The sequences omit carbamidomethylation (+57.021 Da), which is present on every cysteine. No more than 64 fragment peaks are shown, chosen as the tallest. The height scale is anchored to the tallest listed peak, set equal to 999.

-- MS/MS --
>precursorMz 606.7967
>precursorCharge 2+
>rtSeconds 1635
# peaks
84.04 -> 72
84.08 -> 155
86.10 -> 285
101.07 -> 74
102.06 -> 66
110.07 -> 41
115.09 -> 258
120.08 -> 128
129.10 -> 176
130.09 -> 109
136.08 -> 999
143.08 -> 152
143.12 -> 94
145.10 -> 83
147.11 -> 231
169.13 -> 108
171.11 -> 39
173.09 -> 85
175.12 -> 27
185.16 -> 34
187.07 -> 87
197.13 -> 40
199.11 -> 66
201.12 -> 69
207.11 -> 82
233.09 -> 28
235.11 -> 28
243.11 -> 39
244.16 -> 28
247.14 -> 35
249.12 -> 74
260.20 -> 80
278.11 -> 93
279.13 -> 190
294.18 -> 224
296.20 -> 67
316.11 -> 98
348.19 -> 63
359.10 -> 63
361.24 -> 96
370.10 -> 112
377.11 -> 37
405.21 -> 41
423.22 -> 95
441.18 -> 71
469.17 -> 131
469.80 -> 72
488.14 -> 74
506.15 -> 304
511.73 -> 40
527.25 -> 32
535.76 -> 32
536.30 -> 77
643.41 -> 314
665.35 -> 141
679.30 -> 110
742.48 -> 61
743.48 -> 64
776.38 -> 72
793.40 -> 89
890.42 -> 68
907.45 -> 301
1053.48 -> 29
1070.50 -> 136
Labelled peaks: 147.11 = y1, 294.18 = y2, 423.22 = y3, 536.30 = y4, 665.35 = y5, 793.40 = y6, 907.45 = y7, 1070.50 = y8, 535.76 = y8++, 143.08 = b2, 129.10 = y1-H2O, 130.09 = y1-NH3, 405.21 = y3-H2O, 776.38 = y6-NH3, 890.42 = y7-NH3, 1053.48 = y8-NH3, 527.25 = y8-NH3++, 115.09 = a2, 207.11 = internal AY-CO, 235.11 = internal AY, 243.11 = internal NQ, 278.11 = internal YN, 84.04 = immonium E-H2O, 84.08 = immonium K-NH3, 86.10 = immonium L/I, 101.07 = immonium Q, 102.06 = immonium E, 120.08 = immonium F, 136.08 = immonium Y
Sequence: AAYNQELEFK
Est. probability: 99%
Calculated monoisotopic mass: 1211.5823 Da; Precursor mass error: -2.8 ppm; Bonds covered: 8 of 9; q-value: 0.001; Measured neutral mass: 1211.579 Da; Order not fixed by the main ion series: none

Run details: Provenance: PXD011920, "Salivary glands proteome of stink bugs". Proteins were cut into peptides with trypsin. Measurements were performed with Q Exactive Plus as the instrument.